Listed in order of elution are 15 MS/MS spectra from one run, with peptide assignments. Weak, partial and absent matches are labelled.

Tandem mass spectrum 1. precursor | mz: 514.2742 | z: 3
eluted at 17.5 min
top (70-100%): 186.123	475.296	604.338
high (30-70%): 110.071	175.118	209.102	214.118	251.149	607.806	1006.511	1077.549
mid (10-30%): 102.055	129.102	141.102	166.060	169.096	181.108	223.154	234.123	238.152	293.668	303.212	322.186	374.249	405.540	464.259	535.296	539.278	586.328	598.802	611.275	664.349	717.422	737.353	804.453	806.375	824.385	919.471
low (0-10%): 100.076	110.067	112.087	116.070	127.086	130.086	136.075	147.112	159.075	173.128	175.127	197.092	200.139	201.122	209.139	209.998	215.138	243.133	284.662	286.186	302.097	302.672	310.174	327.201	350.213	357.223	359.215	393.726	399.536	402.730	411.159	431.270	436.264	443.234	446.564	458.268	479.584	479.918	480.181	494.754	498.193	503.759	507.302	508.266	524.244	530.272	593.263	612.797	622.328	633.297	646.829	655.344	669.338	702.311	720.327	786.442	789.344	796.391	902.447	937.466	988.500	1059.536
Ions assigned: a2 at 186.123, y4 at 475.296, y5 at 604.338, immonium H at 110.071, y1 at 175.118, y11(2+) at 607.806, b2 at 214.118, y10 at 1077.549, internal-LH at 251.149, y9 at 1006.511, internal-HA at 209.102, b8 at 824.385, y3 at 374.249, immonium E at 102.055, b8-H2O at 806.375, y5-H2O at 586.328, y11(3+) at 405.540, y5-H2O(2+) at 293.668, b4 at 464.259, y12(2+) at 664.349, y7 at 804.453, b7 at 737.353, y4(2+) at 238.152, internal-LHA at 322.186, y10(2+) at 539.278, y6 at 717.422, b5 at 535.296, y2 at 303.212, y11-H2O(2+) at 598.802, internal-LH-CO at 223.154, internal-HA-CO at 181.108, b3 at 327.201, internal-SL-CO at 173.128, internal-HASD at 411.159, y9(2+) at 503.759, y12(3+) at 443.234, y5(2+) at 302.672, y7(2+) at 402.730, b7-NH3 at 720.327, b9 at 937.466, y6(2+) at 359.215, internal-SL at 201.122, y2-NH3 at 286.186, internal-AK at 200.139, y10-H2O at 1059.536, a8 at 796.391, internal-LE at 243.133, precursor-H2O(3+) at 508.266, y8-NH3 at 902.447, y9-H2O at 988.500, a4 at 436.264, internal-AS at 159.075, b6 at 622.328, y10-H2O(2+) at 530.272, a5 at 507.302, b2-NH3 at 197.092, internal-LE-CO at 215.138, y6-H2O(2+) at 350.213, y4-NH3 at 458.268, y3-NH3 at 357.223, b3-NH3 at 310.174, y7-H2O at 786.442, y12-H2O(2+) at 655.344, immonium R-NH3 at 112.087, y9-H2O(2+) at 494.754, y7-H2O(2+) at 393.726
First choice: NVLHASDSLETAKR
Assignment confidence: firm

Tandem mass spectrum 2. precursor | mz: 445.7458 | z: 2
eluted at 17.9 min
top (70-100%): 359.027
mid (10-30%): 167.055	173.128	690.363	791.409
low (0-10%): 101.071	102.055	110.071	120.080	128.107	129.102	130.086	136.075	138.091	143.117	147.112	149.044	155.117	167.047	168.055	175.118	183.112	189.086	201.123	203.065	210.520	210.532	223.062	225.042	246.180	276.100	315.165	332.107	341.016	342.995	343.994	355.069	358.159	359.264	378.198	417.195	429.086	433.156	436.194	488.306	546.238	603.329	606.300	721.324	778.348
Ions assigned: y7 at 791.409, y6 at 690.363, a2 at 173.128, y1-H2O at 129.102, y1 at 147.112, b2 at 201.123, internal-SDE at 332.107, y1-NH3 at 130.086, y2 at 246.180, y4 at 488.306, internal-TSDE at 433.156, b2-H2O at 183.112, internal-DEL at 358.159, y3 at 359.264, y5 at 603.329, immonium E at 102.055
First choice: VTSDELVK
Assignment confidence: firm

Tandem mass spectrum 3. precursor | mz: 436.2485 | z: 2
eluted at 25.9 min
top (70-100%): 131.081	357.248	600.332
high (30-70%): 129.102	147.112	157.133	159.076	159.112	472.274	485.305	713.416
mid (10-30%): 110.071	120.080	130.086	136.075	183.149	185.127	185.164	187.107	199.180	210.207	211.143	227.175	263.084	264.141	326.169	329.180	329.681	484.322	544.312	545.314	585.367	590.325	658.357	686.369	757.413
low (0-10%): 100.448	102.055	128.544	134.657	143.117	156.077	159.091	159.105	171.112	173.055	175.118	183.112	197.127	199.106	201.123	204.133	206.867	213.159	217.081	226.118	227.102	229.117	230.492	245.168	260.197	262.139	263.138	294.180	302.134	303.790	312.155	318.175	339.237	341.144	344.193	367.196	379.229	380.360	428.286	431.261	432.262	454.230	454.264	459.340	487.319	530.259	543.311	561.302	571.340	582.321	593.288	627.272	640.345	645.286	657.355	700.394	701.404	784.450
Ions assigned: none
First choice: no confident match

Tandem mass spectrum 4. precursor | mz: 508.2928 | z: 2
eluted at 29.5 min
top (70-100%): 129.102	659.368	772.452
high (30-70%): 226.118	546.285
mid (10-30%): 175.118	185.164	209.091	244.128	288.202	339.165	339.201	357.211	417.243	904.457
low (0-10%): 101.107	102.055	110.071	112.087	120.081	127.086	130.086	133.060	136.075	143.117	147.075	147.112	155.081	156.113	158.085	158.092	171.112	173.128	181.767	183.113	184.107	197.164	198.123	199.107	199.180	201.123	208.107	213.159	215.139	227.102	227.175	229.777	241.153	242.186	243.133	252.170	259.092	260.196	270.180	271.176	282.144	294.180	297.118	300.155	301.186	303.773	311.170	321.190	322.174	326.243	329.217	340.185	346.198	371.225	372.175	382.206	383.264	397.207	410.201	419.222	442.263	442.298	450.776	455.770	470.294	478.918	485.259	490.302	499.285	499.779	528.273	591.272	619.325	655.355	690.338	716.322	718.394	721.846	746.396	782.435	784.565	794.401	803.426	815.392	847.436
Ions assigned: y6 at 772.452, y5 at 659.368, b2-H2O at 226.118, y4 at 546.285, b2 at 244.128, y2 at 288.202, b3 at 357.211, b3-H2O at 339.201, y1 at 175.118, y3 at 417.243, y7(2+) at 450.776, y2-NH3 at 271.176, a3 at 329.217, b2-NH3 at 227.102, internal-IEE at 372.175, y1-NH3 at 158.092, b4 at 470.294, b3-NH3 at 340.185, internal-EE at 259.092, precursor-NH3(2+) at 499.779, internal-IE at 243.133, internal-LIEE at 485.259, internal-LI-CO at 199.180, precursor-H2O(2+) at 499.285, immonium E at 102.055, internal-LI at 227.175, internal-IE-CO at 215.139, y7-NH3(2+) at 442.263, internal-KL at 242.186, a4 at 442.298, y4-H2O at 528.273, immonium R-NH3 at 112.087, immonium K at 101.107
First choice: DKLIEELR
Assignment confidence: firm

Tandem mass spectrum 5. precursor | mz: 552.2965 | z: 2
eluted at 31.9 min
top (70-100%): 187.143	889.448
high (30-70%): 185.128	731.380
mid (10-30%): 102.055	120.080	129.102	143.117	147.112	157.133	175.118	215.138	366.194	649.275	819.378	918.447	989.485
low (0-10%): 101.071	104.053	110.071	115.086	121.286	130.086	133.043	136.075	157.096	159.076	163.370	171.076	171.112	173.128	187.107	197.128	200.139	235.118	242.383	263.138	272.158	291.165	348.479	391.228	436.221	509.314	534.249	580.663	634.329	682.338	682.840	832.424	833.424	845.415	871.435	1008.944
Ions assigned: a2 at 187.143, y8 at 889.448, y6 at 731.380, b2 at 215.138, immonium F at 120.080, y6(2+) at 366.194, y1 at 175.118, internal-IG-CO at 143.117, y8-H2O at 871.435, immonium Q at 101.071, y8-H2O(2+) at 436.221, b3 at 272.158, internal-IG at 171.112, internal-GT at 159.076, y5 at 634.329, b8 at 832.424, b2-H2O at 197.128
First choice: TIGTPSFQPR
Assignment confidence: good

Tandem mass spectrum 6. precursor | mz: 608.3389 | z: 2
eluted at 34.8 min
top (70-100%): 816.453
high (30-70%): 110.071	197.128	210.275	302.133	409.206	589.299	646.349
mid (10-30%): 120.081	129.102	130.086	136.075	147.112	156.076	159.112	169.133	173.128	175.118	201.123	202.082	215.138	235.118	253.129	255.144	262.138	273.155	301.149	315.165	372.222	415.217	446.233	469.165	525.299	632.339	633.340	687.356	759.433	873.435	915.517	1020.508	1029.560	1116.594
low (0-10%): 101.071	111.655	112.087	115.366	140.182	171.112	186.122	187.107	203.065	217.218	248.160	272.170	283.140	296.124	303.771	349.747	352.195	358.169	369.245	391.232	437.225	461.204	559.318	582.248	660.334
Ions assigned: y8 at 816.453, y6 at 646.349, b4 at 301.149, y11 at 1029.560, y12 at 1116.594, y4 at 446.233, a2 at 159.112, internal-SGG at 202.082, y7 at 759.433, a4 at 273.155, y6-NH3(2+) at 315.165, y1 at 175.118, y2-NH3 at 255.144, y9 at 915.517, b2 at 187.107, y5 at 559.318, b4-H2O at 283.140, y2 at 272.170, immonium R-NH3 at 112.087
First choice: VSGGVGISISSPR
Assignment confidence: firm

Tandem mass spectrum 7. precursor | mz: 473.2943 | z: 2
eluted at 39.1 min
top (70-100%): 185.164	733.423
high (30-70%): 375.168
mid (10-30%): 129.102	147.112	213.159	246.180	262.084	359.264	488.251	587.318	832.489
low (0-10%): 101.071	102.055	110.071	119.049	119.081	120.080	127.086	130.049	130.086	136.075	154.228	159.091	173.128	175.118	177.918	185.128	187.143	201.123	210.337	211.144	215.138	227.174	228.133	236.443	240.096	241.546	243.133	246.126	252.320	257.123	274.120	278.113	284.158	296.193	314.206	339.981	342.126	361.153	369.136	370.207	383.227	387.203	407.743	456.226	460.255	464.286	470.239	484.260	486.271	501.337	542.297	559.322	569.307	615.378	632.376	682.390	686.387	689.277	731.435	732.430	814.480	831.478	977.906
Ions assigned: a2 at 185.164, y6 at 733.423, internal-TC(+57.02)I at 375.168, internal-TC(+57.02)IL at 488.251, b2 at 213.159, internal-TC(+57.02) at 262.084, y1 at 147.112, y7 at 832.489, y1-H2O at 129.102, y3 at 359.264, y2 at 246.180, b5 at 587.318, y5 at 632.376, y1-NH3 at 130.086, b5-H2O at 569.307, internal-C(+57.02)I at 274.120, a5 at 559.322, internal-C(+57.02)IL at 387.203, internal-VT at 201.123, y7-H2O(2+) at 407.743, internal-VT-CO at 173.128, internal-IL at 227.174, precursor-H2O(2+) at 464.286, internal-VTC(+57.02) at 361.153, y7-H2O at 814.480, internal-C(+57.02)ILV at 486.271, b6-H2O at 682.390, b4-H2O at 456.226, internal-C(+57.02)I-CO at 246.126, b3 at 314.206, b3-H2O at 296.193
First choice: LVTC(+57.02)ILVK
Assignment confidence: good

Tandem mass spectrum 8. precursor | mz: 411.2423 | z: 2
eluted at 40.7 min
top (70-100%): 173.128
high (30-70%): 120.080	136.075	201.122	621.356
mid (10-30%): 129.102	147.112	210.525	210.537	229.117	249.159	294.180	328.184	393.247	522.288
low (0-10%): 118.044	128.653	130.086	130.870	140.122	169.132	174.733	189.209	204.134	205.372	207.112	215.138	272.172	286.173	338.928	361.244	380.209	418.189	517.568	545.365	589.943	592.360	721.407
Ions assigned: a2 at 173.128, immonium F at 120.080, y5 at 621.356, b2 at 201.122, internal-VE at 229.117, y2 at 294.180, y1-H2O at 129.102, y1 at 147.112, y3 at 393.247, y4 at 522.288, internal-VEV at 328.184, y1-NH3 at 130.086
First choice: SLVEVFK
Assignment confidence: good

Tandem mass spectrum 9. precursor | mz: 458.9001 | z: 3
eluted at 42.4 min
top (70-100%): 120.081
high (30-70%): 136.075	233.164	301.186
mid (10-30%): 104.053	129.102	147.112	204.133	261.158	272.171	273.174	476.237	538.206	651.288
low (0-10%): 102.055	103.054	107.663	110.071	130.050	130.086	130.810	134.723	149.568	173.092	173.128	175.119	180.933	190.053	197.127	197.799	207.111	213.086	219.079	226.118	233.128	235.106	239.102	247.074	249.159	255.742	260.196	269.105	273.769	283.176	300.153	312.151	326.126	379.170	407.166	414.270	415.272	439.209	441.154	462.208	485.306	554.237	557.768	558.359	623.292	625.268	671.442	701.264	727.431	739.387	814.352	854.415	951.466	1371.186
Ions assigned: none
First choice: no reliable match

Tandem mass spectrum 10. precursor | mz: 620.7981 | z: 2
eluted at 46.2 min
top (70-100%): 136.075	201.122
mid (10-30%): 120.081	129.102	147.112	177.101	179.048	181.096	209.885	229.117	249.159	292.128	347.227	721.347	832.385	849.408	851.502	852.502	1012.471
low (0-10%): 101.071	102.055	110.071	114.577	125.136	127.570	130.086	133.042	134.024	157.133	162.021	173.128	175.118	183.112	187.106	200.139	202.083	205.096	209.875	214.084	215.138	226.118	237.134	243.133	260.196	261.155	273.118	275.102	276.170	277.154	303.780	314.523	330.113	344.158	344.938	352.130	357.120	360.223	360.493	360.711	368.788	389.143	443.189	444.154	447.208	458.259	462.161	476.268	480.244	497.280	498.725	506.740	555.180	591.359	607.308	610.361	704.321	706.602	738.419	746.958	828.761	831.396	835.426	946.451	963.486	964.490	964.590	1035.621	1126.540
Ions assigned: immonium Y at 136.075, a2 at 201.122, y6 at 721.347, y8 at 1012.471, y7 at 849.408, b2 at 229.117, y7-NH3 at 832.385, internal-LY-CO at 249.159, y1 at 147.112, internal-YQ at 292.128, y3 at 347.227, y1-H2O at 129.102, y4 at 476.268, y1-NH3 at 130.086, y5 at 607.308, immonium Q at 101.071, y7-H2O at 831.396, y8(2+) at 506.740, y2 at 260.196, y4-H2O at 458.259, internal-LY at 277.154, immonium E at 102.055, internal-NMES at 462.161, y6-NH3 at 704.321
First choice: DLYQNMESIK
Assignment confidence: firm

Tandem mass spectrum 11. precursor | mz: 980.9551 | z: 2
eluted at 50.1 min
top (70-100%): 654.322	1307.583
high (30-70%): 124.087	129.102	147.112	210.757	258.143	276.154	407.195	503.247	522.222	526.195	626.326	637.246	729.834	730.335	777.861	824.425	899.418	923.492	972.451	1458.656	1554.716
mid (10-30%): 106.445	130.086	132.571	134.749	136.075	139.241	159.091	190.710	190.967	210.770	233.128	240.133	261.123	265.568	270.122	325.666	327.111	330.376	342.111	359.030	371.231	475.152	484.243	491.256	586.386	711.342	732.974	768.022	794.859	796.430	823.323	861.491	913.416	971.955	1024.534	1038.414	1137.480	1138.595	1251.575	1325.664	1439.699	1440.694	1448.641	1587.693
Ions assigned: none
First choice: unknown

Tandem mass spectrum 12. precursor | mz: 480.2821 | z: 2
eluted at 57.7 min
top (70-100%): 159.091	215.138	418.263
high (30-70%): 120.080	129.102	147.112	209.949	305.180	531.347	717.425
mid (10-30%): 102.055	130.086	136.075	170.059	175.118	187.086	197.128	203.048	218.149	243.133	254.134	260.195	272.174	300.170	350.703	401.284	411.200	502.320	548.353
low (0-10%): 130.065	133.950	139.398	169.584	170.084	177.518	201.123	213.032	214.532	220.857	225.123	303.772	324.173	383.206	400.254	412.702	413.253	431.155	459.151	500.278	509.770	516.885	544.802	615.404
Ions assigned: immonium W at 159.091, y4 at 418.263, a2 at 215.138, y1 at 147.112, y5 at 531.347, y3 at 305.180, y6 at 717.425, y1-H2O at 129.102, b3-H2O at 411.200, y1-NH3 at 130.086, y2 at 218.149, internal-LW-CO at 272.174, b2 at 243.133, y6-NH3(2+) at 350.703, internal-LW at 300.170, a1 at 102.055, y2-NH3 at 201.123, y4-H2O at 400.254, internal-LWI at 413.253, b2-H2O at 225.123
First choice: ELWILSAK
Assignment confidence: firm

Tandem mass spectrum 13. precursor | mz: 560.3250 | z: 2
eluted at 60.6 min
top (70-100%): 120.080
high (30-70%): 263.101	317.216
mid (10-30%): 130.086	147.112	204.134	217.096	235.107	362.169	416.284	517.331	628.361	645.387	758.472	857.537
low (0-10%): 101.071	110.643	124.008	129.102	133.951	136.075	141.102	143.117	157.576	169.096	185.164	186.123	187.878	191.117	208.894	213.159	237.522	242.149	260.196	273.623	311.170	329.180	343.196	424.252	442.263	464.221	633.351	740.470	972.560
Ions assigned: none
First choice: unassigned

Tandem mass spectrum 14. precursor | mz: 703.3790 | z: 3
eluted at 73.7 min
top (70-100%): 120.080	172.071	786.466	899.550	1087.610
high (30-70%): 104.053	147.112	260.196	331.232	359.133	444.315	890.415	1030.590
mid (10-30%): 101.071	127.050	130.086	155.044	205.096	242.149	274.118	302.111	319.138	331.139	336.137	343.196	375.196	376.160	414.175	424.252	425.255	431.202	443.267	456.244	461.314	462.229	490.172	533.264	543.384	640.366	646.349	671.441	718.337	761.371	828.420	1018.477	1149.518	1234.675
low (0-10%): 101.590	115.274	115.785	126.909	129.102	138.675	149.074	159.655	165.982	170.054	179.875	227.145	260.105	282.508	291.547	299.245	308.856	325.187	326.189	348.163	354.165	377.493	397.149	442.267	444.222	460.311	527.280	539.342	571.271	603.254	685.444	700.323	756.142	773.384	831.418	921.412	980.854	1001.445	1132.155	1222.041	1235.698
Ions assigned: none
First choice: no confident match

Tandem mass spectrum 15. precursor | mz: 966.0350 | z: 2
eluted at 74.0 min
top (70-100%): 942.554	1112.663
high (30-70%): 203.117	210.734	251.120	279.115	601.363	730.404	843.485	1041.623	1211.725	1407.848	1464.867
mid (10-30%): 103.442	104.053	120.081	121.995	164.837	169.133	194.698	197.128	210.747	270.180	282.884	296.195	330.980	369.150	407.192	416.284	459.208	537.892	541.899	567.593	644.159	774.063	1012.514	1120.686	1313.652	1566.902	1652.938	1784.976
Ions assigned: y11 at 1112.663, y9 at 942.554, y14 at 1407.848, y8 at 843.485, y10 at 1041.623, a2 at 251.120, y12 at 1211.725, y6 at 601.363, y7 at 730.404, b2 at 279.115, y15 at 1464.867, immonium F at 120.081, internal-PV-CO at 169.133, y4 at 416.284, y17 at 1652.938, internal-VVA at 270.180, internal-PV at 197.128, internal-PVV at 296.195, immonium M at 104.053
First choice: FMSTGPVVAVVLEGQGVIK
Assignment confidence: firm

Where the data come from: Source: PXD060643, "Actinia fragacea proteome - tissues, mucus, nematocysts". The sample was prepared from Actinia fragacea. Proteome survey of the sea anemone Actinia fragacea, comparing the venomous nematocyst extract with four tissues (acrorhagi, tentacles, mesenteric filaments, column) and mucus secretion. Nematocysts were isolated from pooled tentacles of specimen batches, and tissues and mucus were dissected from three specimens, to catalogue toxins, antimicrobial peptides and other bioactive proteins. Recorded for this sample: extract: SDT buffer protein extract, trypsin digest. Proteins were cut into peptides with trypsin. The peptides were measured on Q Exactive HF.